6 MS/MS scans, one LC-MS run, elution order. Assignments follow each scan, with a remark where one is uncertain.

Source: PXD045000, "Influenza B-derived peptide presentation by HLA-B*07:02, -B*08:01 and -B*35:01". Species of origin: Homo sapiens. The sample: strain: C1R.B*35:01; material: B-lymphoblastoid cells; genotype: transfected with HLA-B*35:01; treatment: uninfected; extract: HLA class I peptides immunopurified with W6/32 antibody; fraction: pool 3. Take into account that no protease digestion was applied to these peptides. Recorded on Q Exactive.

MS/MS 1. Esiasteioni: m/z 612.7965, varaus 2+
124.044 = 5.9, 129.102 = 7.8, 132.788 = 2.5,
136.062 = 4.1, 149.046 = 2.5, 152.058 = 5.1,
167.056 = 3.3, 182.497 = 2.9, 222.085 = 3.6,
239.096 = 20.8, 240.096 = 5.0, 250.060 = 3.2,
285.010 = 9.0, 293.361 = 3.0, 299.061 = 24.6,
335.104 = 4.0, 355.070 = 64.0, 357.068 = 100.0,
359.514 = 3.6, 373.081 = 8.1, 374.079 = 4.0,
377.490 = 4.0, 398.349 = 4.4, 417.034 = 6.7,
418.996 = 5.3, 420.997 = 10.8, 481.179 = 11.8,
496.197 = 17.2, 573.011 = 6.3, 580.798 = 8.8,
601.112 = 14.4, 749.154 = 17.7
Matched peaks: nothing assigned
Peptide call: no reliable match
Precursor neutral mass: 1223.578 Da

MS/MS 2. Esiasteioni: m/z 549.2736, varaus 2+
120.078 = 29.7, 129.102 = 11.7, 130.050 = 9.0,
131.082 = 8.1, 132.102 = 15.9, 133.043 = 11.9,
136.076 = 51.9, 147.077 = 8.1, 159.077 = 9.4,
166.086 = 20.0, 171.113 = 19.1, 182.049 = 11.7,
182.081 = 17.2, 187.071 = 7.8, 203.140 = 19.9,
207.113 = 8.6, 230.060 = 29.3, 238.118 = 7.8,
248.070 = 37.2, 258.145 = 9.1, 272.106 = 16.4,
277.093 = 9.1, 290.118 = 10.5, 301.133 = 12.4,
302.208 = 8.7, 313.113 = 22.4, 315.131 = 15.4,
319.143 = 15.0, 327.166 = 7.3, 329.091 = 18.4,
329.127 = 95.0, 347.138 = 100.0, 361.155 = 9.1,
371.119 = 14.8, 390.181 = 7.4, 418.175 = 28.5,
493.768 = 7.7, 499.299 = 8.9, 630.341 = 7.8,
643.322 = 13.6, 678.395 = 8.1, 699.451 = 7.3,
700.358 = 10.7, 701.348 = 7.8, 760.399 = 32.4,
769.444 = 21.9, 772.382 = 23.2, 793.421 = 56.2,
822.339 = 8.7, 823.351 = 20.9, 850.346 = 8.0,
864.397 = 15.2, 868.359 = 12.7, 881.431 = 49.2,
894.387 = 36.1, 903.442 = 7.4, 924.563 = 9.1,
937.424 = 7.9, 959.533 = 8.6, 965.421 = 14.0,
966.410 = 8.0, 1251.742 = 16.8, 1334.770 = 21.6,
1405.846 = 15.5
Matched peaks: nothing assigned
Peptide call: unknown
Precursor neutral mass: 1096.533 Da

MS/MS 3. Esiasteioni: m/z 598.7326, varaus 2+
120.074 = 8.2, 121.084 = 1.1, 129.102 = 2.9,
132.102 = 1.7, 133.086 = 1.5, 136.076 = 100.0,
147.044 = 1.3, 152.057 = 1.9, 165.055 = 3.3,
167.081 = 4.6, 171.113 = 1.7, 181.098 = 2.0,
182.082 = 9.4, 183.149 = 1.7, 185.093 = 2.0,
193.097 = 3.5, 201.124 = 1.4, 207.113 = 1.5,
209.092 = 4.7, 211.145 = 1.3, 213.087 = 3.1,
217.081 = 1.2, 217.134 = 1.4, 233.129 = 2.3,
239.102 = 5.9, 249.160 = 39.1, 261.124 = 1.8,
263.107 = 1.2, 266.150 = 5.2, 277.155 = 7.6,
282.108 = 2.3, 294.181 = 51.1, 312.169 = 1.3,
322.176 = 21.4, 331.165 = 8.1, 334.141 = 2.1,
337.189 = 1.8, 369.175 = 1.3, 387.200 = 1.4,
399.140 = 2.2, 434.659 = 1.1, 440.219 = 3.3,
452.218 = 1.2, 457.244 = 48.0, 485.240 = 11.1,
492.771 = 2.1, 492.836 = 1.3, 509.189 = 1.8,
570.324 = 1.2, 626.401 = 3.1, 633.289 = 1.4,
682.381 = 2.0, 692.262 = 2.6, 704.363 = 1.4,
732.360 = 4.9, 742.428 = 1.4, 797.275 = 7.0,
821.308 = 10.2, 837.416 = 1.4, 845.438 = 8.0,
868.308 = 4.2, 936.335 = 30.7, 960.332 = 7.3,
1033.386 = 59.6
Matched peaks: nothing assigned
Peptide call: no reliable match
Precursor neutral mass: 1195.451 Da

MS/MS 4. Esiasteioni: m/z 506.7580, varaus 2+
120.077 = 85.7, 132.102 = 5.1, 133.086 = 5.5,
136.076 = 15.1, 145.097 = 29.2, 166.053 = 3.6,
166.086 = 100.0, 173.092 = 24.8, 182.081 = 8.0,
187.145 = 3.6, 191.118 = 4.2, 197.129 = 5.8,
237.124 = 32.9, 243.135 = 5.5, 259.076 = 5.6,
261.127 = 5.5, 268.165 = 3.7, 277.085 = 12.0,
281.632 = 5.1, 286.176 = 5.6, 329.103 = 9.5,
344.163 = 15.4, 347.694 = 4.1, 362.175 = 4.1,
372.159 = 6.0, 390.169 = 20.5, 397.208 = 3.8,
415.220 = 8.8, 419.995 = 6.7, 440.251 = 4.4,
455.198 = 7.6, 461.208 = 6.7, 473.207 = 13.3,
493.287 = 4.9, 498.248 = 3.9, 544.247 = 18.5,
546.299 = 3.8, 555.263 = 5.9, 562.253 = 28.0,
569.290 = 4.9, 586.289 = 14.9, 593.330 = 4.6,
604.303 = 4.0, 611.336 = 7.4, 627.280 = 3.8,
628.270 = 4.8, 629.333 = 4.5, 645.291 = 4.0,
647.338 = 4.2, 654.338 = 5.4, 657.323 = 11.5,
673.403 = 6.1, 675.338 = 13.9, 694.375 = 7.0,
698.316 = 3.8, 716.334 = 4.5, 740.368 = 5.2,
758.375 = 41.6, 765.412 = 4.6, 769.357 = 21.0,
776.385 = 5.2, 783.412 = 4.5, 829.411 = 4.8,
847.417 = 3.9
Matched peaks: y1 +F (166.086), y2 +A (237.124), b2 +TA (173.092), b3 +L (286.176), b4 +E (415.220), b5 +M(ox) (562.253), b6 +L (675.338), b7 +T (776.385), b8 +A (847.417), b3-H2O (268.165), b4-H2O (397.208), b5-H2O (544.247), b6-CH4SO (611.336), b6-H2O (657.323), b7-H2O (758.375), b8-H2O (829.411), a2 (145.097), LE internal (243.135), EM(ox)-H2O internal (259.076), M(ox)L internal (261.127), EM(ox) internal (277.085), M(ox)LT-H2O internal (344.163), M(ox)LT internal (362.175), LEM(ox)-H2O internal (372.159), LEM(ox) internal (390.169), ALEM(ox) internal (461.208)
Peptide call: TALEM(ox)LTAF, confident
Precursor mass error: +6.7 ppm | Protein's organism: Homo sapiens | Precursor neutral mass: 1011.501 Da | Order not shown by the fragments: T1-A2

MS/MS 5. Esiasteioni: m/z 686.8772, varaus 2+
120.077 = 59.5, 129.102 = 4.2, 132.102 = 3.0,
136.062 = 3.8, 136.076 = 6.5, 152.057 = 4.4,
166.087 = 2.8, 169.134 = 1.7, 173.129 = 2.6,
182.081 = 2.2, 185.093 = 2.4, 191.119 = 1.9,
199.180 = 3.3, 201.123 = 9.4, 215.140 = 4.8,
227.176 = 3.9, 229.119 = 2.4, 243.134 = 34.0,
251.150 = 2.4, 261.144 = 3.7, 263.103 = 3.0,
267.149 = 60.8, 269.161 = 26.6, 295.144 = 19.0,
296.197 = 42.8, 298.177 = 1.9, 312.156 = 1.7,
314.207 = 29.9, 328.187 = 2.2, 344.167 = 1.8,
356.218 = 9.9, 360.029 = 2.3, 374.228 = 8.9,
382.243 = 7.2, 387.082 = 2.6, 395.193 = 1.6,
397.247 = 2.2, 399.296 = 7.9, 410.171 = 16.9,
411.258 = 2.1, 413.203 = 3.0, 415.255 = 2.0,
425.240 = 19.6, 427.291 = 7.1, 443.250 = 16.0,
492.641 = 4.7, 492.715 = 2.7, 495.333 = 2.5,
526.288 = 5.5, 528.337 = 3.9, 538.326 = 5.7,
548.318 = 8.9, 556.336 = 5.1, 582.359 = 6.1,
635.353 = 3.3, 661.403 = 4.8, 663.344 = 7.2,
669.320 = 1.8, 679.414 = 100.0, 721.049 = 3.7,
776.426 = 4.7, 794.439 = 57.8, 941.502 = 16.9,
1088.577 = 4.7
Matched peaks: y2 +LH (269.161), y3 +L (382.243), y4 +L (495.333), y5 +S (582.359), y6 +P (679.414), y7 +D (794.439), b2 +FF (295.144), y2-H2O (251.150), y6-H2O (661.403), y7-H2O (776.426), a2 (267.149), SL-CO internal (173.129), PS internal (185.093), LL-CO internal (199.180), SL internal (201.123), LL internal (227.176), SLL-H2O internal (296.197), PSL internal (298.177), SLL internal (314.207), PSLL internal (411.258), DPSL internal (413.203), SLLL internal (427.291)
Peptide call: FFQRDPSLLLH, probable
Precursor mass error: +7.2 ppm | Protein's organism: Homo sapiens | Precursor neutral mass: 1371.740 Da | Order not shown by the fragments: Q3-R4, L10-H11

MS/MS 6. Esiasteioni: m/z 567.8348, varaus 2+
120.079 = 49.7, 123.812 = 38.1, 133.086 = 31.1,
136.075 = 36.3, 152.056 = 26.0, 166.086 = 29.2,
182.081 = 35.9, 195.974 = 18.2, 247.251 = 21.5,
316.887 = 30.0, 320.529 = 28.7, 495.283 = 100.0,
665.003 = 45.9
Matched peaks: nothing assigned
Peptide call: no reliable match
Precursor neutral mass: 1133.655 Da